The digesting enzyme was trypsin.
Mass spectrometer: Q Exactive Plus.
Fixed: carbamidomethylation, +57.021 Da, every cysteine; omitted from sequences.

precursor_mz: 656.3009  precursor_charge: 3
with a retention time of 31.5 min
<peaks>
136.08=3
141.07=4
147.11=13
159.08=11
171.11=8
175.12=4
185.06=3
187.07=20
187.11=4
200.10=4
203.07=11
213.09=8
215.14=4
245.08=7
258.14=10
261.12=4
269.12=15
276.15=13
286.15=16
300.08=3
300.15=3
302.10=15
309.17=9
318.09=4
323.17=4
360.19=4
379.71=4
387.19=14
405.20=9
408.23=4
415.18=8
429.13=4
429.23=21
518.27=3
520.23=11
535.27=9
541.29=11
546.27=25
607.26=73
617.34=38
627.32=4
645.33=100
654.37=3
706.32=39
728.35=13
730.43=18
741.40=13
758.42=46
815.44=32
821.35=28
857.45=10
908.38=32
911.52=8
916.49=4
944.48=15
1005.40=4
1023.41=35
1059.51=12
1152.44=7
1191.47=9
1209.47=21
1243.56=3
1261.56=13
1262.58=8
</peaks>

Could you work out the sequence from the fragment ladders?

Precursor m/z 656.3009 at 3+ works out to 1965.881 Da neutral mass.

y series read C-terminus first; origin at water plus a proton (19.018):
y1 147.11: +128.09 = K
y2 276.15: +129.04 = E
y3 405.20: +129.05 = E
y4 520.23: +115.03 = D
y5 607.26: +87.03 = S
y6 706.32: +99.06 = V
y7 821.35: +115.03 = D
y8 908.38: +87.03 = S
y9 1023.41: +115.03 = D
y? 1209.47: +186.06 = a gap (could be W, or A + D, or E + G, in either order)
From the end of the y ladder to the whole peptide (MH+): 757.42 = a gap of unknown composition

b-ion series, N-terminus onward, starting at 1.007 (a proton):
b2 286.15: +285.14 = a gap (could be E + R, or V + W, in either order)
b4 546.27: +260.12 = a gap (could be L/I + M(+15.99), or P + Y, in either order)
b5 645.33: +99.06 = V
b6 758.42: +113.09 = L/I
b7 815.44: +57.02 = G
b8 944.48: +129.04 = E
b9 1059.51: +115.03 = D
b11 1261.56: +202.05 = a gap (could be D + S, in either order)

So far the sequence reads {285.14}{260.12}VLGEDSDVSDEEK, with masses in place of the unread parts. Mass does not tell L from I, so L stands for either.

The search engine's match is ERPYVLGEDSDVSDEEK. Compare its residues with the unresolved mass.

ER weighs 285.144, for the gap of 285.14.
PY weighs 260.116, for the gap of 260.12.
Total: 1965.880 Da calculated, 1965.881 Da from the precursor.

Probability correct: 0.99
Explained peaks:
mz,ion
147.11,y1
276.15,y2
405.20,y3
520.23,y4
607.26,y5
706.32,y6
821.35,y7
908.38,y8
1023.41,y9
1209.47,y11
286.15,b2
546.27,b4
645.33,b5
323.17,b5^2+
758.42,b6
379.71,b6^2+
815.44,b7
408.23,b7^2+
944.48,b8
1059.51,b9
1261.56,b11
258.14,y2-18
387.19,y3-18
1005.40,y9-18
1191.47,y11-18
269.12,b2-17
627.32,b5-18
741.40,b6-17
1243.56,b11-18
518.27,a4
617.34,a5
730.43,a6
916.49,a8
159.08,GE-28 internal
171.11,LG internal
185.06,DS-18 internal
187.07,GE internal
187.11,VS internal
203.07,DS internal
245.08,ED internal
261.12,PY internal
300.08,DSD-18 internal
300.15,LGE internal
302.10,GED internal
318.09,DSD internal
360.19,PYV internal
415.18,LGED internal
136.08,imm. Y